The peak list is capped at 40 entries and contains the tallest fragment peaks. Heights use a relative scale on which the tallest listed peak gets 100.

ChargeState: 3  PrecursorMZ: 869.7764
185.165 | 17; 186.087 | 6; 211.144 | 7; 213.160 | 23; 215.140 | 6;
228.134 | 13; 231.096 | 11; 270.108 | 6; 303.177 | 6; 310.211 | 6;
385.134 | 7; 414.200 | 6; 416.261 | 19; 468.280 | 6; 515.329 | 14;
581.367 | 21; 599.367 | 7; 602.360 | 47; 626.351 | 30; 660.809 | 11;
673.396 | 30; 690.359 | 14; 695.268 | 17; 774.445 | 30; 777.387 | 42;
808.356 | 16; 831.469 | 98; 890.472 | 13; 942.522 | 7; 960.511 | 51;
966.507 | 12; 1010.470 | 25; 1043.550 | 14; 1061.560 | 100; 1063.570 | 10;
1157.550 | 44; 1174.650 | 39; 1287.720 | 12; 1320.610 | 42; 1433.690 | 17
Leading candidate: IVVQGEPGDDFYIITEGTASVLQR - 0.90
PTMs: none | Molecular formula: C116H183N29O39 | Monoisotopic mass: 2606.3228 Da | Precursor mass error: -5.9 ppm | Matched intensity: 81% | Bonds covered: 15 of 23 | Protein match: cAMP-dependent protein kinase type I-beta regulatory subunit (Prkar1b, P12849) | Taxon: Mus musculus | Measured neutral mass: 2606.307 Da | Stretches of unproven order: I1-V2, V3-E6, P7-D10, Q23-R24
Fragment annotation:
  185.17 a2
  186.09 int(QG)
  213.16 b2
  215.14 int(IT)
  228.13 int(VQ)
  231.10 int(TE)
  270.11 int(PGD)
  303.18 y2
  385.13 int(PGDD)
  414.20 int(VQGE)
  416.26 y3
  515.33 y4
  602.36 y5
  626.35 b6
  673.40 y6
  695.27 int(PGDDFY)
  774.45 y7
  831.47 y8
  960.51 y9
  1010.47 b10
  1043.55 y10-H2O
  1061.56 y10
  1157.55 b11
  1174.65 y11
  1287.72 y12
  1320.61 b12
  1433.69 b13

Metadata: Organism: Mus musculus. The sample: material: brain. Protease: trypsin. Acquisition instrument: Q Exactive.